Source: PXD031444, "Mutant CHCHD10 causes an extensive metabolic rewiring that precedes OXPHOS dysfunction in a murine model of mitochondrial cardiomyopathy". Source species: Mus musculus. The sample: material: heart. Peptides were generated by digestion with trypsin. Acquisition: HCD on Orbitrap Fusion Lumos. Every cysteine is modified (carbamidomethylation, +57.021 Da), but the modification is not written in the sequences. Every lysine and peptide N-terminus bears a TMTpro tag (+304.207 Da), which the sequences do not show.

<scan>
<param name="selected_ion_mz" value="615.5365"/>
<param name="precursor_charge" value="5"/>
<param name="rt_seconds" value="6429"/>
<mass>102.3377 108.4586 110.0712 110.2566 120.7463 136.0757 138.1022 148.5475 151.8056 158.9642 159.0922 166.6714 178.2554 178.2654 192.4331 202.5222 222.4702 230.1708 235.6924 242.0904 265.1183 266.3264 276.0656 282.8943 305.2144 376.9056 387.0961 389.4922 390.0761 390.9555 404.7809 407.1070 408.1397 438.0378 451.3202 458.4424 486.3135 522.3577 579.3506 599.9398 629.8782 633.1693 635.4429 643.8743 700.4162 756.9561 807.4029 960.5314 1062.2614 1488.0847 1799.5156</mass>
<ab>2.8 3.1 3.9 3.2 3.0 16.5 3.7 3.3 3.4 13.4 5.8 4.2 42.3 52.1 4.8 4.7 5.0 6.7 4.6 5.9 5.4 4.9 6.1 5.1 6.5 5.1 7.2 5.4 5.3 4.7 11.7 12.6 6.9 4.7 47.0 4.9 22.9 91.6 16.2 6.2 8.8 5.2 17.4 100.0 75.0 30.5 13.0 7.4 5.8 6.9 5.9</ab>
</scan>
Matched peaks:
136.0757 → immonium Y
159.0922 → immonium W
276.0656 → internal DC
305.2144 → intact tag
404.7809 → b2++
407.1070 → internal DCM
408.1397 → internal YED
451.3202 → y1
486.3135 → b3++
522.3577 → y2
579.3506 → b4++
635.4429 → y3
643.8743 → b5++
700.4162 → b6++
756.9561 → b7++
960.5314 → b10++
Proposed sequence: AKYWELIYEDCMDLIAK
How sure: 0.99
Theoretical neutral mass: 3072.6486 Da
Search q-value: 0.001
Observed mass: 3072.646 Da